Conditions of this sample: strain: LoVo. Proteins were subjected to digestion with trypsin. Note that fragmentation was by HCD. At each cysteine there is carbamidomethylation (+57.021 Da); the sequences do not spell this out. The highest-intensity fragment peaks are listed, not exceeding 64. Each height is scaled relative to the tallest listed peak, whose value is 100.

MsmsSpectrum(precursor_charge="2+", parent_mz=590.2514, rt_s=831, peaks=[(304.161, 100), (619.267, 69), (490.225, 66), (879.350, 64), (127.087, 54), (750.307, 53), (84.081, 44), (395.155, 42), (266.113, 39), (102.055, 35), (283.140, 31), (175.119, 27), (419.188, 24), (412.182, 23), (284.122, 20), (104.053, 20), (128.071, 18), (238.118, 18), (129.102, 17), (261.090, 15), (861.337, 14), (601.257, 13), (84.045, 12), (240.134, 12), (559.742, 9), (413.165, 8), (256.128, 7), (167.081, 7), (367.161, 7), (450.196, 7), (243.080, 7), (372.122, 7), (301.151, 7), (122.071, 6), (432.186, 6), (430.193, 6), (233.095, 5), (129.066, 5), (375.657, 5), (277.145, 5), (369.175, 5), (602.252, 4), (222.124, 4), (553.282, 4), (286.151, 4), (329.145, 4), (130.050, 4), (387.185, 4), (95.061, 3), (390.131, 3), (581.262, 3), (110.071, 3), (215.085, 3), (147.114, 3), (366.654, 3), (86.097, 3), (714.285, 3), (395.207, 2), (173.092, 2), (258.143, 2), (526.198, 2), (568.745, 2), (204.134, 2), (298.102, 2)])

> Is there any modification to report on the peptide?
Yes, it has carbamylation on the N-terminus.

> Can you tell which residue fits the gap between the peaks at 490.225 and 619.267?
Gap of 129.042 observed, consistent with residue mass 129.043 for glutamate (E).

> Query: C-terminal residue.
R = arginine.

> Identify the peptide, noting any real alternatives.
(+43.01)-EKEMEADER, probability 0.98

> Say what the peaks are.
84.045 E-H2O immonium, 84.081 K-NH3 immonium, 102.055 E immonium, 104.053 M immonium, 175.119 y1+, 233.095 int. EM-CO, 240.134 int. KE-H2O, 243.080 int. EM-H2O, 258.143 int. KE, 261.090 int. EM, 283.140 b2-H2O+, 284.122 b2-NH3+, 286.151 y2-H2O+, 301.151 b2+, 304.161 y2+, 366.654 y6-H2O++, 372.122 int. EME-H2O, 375.657 y6++, 390.131 int. EME, 412.182 b3-H2O+, 413.165 b3-NH3+, 419.188 y3+, 430.193 b3+, 490.225 y4+, 601.257 y5-H2O+, 619.267 y5+, 750.307 y6+, 861.337 y7-H2O+, 879.350 y7+

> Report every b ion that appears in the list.
b2 and b3.

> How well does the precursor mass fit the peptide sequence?
The calculated m/z equals 590.2510; accordingly, the error equals +0.7 ppm.

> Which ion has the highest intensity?
m/z 304.161 is due to y2+, that is, the last 2 residues (ER), charge 1+.